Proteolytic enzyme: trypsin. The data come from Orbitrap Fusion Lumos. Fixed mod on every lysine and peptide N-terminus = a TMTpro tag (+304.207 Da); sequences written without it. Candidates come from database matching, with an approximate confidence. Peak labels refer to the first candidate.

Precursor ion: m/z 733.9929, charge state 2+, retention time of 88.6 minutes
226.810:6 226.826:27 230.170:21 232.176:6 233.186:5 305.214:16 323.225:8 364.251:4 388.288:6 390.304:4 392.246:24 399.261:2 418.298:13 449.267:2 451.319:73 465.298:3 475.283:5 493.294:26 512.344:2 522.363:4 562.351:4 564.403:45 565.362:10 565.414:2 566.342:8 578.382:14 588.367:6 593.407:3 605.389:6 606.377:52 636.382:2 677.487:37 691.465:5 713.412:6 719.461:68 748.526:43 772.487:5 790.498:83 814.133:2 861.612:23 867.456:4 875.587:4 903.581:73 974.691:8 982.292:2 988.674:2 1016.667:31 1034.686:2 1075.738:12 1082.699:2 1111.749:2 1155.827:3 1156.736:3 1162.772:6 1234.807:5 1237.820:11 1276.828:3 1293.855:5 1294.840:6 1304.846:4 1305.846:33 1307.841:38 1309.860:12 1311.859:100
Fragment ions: intact tag 305.21 | a1 364.25 | b1 392.25 | internal TLLA 399.26 | y1 451.32 | a2 465.30 | b2-18 475.28 | b2 493.29 | y2 564.40 | a3 578.38 | b3-18 588.37 | b3 606.38 | y3 677.49 | a4 691.47 | b4 719.46 | y4 748.53 | b5-18 772.49 | b5 790.50 | y5 861.61 | a6 875.59 | b6 903.58 | y6 974.69 | a7 988.67 | b7 1016.67 | y7 1075.74
Suggested sequence: STLLALLK
Confidence in the match: 0.99
Competing matches: n/a
Modifications: only the fixed ones | Explained intensity: 63% | Backbone bonds with an ion: 7 of 7 | Neutral mass: 1465.971 Da | Residues whose order the peaks leave open: none